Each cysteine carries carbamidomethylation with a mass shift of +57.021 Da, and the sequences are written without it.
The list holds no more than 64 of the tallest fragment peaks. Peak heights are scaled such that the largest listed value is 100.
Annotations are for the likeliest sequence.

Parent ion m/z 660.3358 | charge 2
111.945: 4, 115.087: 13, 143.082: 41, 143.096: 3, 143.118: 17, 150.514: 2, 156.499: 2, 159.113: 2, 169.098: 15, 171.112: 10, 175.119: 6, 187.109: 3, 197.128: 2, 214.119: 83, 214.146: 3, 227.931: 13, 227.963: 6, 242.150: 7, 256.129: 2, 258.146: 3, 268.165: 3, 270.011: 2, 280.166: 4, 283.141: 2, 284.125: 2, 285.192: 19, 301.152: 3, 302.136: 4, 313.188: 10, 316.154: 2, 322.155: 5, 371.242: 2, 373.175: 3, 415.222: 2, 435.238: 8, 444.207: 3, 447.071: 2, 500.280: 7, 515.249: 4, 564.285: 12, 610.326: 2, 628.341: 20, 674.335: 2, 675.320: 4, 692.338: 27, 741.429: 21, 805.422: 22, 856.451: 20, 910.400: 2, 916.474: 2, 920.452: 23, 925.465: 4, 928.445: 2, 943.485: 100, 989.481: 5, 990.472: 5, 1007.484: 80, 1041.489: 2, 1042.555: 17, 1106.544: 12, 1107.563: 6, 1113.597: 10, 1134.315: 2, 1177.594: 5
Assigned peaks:
mz,ion
175.119,y1 +R
322.155,y2 +M(ox)
435.238,y3 +L
564.285,y4 +E
692.338,y5 +Q
805.422,y6 +I
920.452,y7 +D
1007.484,y8 +S
1106.544,y9 +V
1177.594,y10 +A
143.082,b2 +AA
214.119,b3 +A
313.188,b4 +V
515.249,b6 +SD
371.242,y3-CH4SO
500.280,y4-CH4SO
628.341,y5-CH4SO
674.335,y5-H2O
675.320,y5-NH3
741.429,y6-CH4SO
856.451,y7-CH4SO
943.485,y8-CH4SO
989.481,y8-H2O
1042.555,y9-CH4SO
1113.597,y10-CH4SO
610.326,b7-H2O
115.087,a2
285.192,a4
143.118,internal AV-CO
159.113,internal VS-CO
169.098,internal VS-H2O
171.112,internal AV
187.109,internal VS
242.150,internal IQ
258.146,internal AVS
284.125,internal VSD-H2O
302.136,internal VSD
373.175,internal AVSD
415.222,internal VSDI
444.207,internal SDIQ
Proposed peptides:
* AAAVSDIQELM(ox)R (0.99)
Mods: oxidation on M11 | Mass error: +1.5 ppm | Intensity explained: 89% | Bonds covered: 10 of 11 | Organism: Heterocephalus glaber | Measured neutral mass: 1318.657 Da | Residues the ladder does not order: none

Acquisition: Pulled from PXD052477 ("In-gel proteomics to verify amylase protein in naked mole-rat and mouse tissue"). The study covers Mus musculus and Heterocephalus glaber. Proteins were subjected to digestion with trypsin. Spectra were recorded on Orbitrap Exploris 480 using HCD fragmentation.